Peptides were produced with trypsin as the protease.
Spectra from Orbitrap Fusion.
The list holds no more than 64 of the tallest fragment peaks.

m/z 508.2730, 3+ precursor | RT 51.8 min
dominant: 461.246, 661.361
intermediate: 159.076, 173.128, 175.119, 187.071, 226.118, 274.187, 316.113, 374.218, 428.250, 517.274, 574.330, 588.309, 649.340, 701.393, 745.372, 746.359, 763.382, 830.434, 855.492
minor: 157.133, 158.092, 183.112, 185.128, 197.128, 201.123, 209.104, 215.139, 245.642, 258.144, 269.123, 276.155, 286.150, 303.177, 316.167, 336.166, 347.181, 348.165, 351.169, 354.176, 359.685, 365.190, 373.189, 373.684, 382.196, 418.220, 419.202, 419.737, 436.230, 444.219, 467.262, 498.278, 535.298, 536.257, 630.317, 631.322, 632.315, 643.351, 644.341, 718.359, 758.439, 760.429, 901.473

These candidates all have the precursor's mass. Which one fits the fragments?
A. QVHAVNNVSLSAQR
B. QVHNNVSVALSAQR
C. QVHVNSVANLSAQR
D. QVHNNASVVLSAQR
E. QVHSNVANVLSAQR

A
Ion matches (b and y): 13 for A, 6 for B, 7 for C, 6 for D and 6 for E.

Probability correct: 0.99
Matched peaks:
mz,ion
175.119,y1
303.177,y2
374.218,y3
461.246,y4
574.330,y5
661.361,y6
760.429,y7
365.190,b3
436.230,b4
535.298,b5
649.340,b6
763.382,b7
382.196,b7++
158.092,y1-NH3
286.150,y2-NH3
444.219,y4-NH3
643.351,y6-H2O
644.341,y6-NH3
347.181,b3-H2O
348.165,b3-NH3
418.220,b4-H2O
419.202,b4-NH3
632.315,b6-NH3
316.167,b6-H2O++
745.372,b7-H2O
746.359,b7-NH3
373.189,b7-H2O++
373.684,b7-NH3++
159.076,internal SA
173.128,internal SL-CO
183.112,internal SL-H2O
201.123,internal SL
209.104,internal HA